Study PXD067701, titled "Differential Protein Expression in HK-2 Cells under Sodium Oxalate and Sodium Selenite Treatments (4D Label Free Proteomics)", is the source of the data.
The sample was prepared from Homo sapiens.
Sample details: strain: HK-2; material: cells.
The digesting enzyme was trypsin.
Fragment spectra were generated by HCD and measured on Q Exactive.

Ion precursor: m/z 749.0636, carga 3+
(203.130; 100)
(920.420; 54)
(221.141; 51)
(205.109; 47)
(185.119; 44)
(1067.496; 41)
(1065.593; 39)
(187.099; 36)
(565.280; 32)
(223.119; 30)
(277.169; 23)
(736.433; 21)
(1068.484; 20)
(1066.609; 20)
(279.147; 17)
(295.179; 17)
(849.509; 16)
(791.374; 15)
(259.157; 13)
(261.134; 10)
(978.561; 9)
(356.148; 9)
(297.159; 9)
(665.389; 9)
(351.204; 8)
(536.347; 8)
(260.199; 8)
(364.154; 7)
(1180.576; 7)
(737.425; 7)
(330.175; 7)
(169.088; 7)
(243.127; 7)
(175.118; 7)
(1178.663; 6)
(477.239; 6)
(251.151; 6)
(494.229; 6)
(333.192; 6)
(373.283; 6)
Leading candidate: HIQDAPEEFISELAEYLIK
Confidence in the match: probable
Theoretical neutral mass: 2244.1314 Da; Backbone bonds with an ion: 14 of 18; Measured neutral mass: 2244.169 Da; Stretches of unproven order: H1-I2, Q3-D4, P6-E7, I18-K19
What each peak is: 251.151 is b2 | 260.199 is y2 | 333.192 is y5++ | 356.148 is PEE internal | 364.154 is AEY internal | 373.283 is y3 | 477.239 is EFIS internal | 494.229 is b4 | 536.347 is y4 | 565.280 is b5 | 665.389 is y5 | 736.433 is y6 | 791.374 is b7 | 849.509 is y7 | 920.420 is b8 | 978.561 is y8 | 1065.593 is y9 | 1067.496 is b9 | 1178.663 is y10 | 1180.576 is b10